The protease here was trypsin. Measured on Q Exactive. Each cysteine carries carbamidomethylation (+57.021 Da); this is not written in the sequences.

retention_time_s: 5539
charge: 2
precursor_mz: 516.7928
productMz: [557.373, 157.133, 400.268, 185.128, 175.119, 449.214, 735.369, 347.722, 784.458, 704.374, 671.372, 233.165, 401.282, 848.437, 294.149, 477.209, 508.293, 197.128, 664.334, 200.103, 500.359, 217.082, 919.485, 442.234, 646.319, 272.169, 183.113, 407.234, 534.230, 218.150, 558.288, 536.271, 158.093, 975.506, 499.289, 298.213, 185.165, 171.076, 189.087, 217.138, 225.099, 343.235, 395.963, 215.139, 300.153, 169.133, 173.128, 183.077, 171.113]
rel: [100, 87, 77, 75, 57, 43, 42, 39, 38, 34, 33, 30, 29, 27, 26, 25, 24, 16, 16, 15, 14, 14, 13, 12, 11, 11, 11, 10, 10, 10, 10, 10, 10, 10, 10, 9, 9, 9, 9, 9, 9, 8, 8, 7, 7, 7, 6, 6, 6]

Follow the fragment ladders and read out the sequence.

The precursor sits at m/z 516.7928 with charge 2+, so the neutral mass is 1031.571 Da.

Stepping through the y ions from the C-terminus, beginning from water plus a proton (19.018):
y2 294.149: +275.131 = a gap (could be F + Q, or K + M(+15.99), in either order)
y3 407.234: +113.085 = L/I
y4 536.271: +129.037 = E
y5 664.334: +128.063 = Q
y6 735.369: +71.035 = A
y8 919.485: +184.116 = a gap (could be A + L/I, in either order)
The gap from the last y ion to the whole peptide (MH+) is 113.09, which corresponds to L/I

b series, read from the N-terminus, starting from a proton (1.007):
b2 185.128: +184.121 = a gap (could be A + L/I, in either order)
b3 298.213: +113.085 = L/I

b 185.128 plus y 919.485 differs from the neutral mass plus two protons by 71.03 = A

The steps fix LALAQEL[gap 275.131], where a mass stands for residues that they leave open. L = Leu or Ile.

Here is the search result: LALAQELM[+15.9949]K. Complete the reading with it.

The gap of 275.131 is M[+15.9949]K, calculated 275.130.
Peptide mass: 1031.569 Da (calculated).

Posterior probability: 99%
Assignments: 157.133 a2 | 185.128 b2 | 294.149 y2 | 298.213 b3 | 343.235 y3-CH4SO | 407.234 y3 | 536.271 y4 | 646.319 y5-H2O | 664.334 y5 | 671.372 y6-CH4SO | 735.369 y6 | 784.458 y7-CH4SO | 919.485 y8